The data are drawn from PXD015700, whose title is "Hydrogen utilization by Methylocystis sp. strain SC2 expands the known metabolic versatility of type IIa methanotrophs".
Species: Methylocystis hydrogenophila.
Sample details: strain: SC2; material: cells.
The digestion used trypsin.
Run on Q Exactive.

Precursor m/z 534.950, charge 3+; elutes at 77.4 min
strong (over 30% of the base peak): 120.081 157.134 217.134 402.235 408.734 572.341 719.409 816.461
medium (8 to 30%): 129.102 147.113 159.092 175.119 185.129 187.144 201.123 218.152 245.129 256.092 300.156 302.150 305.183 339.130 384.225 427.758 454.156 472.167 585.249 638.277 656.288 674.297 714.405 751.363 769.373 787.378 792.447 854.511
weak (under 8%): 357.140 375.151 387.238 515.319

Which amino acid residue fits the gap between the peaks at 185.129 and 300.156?
The gap amounts to 115.027; the matching residue is aspartate (D) at residue mass 115.027.

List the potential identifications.
#1 ALDTSADIPFGLPSAK [99%]

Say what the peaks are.
imm. F 120.081, y1-H2O 129.102, y1 147.113, a2 157.134, b2 185.129, y2-NH3 201.123, internal PF-CO 217.134, y2 218.152, internal PF 245.129, b3 300.156, internal PFG 302.150, y3 305.183, internal DTSA 375.151, y4-H2O 384.225, y4 402.235, y8++ 408.734, y5 515.319, y6 572.341, b7-H2O 656.288, b7 674.297, y7 719.409, b8-H2O 769.373, b8 787.378, y8 816.461

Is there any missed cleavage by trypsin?
None present.

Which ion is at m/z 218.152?
m/z 218.152 is labelled y2, which refers to the last 2 residues (AK), charge 1+.

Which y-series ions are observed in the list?
y1, y2, y3, y4, y5, y6, y7 and y8.